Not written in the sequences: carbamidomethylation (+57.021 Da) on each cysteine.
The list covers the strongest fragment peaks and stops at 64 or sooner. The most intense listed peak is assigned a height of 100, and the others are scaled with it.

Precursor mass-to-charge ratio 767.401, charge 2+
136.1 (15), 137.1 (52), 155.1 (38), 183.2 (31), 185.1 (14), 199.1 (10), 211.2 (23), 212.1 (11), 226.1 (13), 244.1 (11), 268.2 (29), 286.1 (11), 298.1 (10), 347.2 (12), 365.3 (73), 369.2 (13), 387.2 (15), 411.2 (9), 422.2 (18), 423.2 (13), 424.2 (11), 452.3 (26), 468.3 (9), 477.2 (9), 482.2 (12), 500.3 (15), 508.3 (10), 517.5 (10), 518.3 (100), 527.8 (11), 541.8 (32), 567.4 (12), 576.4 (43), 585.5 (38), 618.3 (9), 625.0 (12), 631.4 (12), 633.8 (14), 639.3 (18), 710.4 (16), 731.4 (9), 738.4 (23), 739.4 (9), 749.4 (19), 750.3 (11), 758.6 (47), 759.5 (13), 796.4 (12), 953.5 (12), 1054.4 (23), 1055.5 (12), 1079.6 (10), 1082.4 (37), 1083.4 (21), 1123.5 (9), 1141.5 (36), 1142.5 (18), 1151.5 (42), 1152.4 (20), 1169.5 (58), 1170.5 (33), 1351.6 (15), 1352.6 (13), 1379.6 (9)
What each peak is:
mz,ion
137.1,y1-H2O
155.1,y1
268.2,y2
347.2,y3-H2O
365.3,y3
452.3,y4
477.2,b8++
508.3,b4
541.8,b9++
585.5,b10++
633.8,b11++
639.3,b5
710.4,a6
738.4,b6
739.4,b6 isotope
758.6,parent-H2O++
796.4,y7
953.5,b8
1082.4,b9
1083.4,b9 isotope
1151.5,b10-H2O
1152.4,b10-H2O isotope
1169.5,b10
1170.5,b10 isotope
1379.6,b12
Peptide: R(+10.01)GFHMVTNESPLK(+8.01)
ID confidence: high, 99%
Molecular formula: C54[13C]12H106N14[15N]6O19S; Monoisotopic mass: 1532.7889 Da; Explained intensity: 51%; Protein match: Ubiquitin-protein ligase E3A (UBE3A, Q05086); Residues: 735-747; Taxon: Homo sapiens; Observed mass: 1532.787 Da; Stretches of unproven order: R1-H4, T7-N8

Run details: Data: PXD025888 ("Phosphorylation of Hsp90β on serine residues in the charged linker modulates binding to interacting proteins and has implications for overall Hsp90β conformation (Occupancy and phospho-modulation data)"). Sample source (organism): Homo sapiens. What were the spectra measured on? Orbitrap Fusion. Low-resolution MS/MS; allow 0.5 m/z on fragment masses.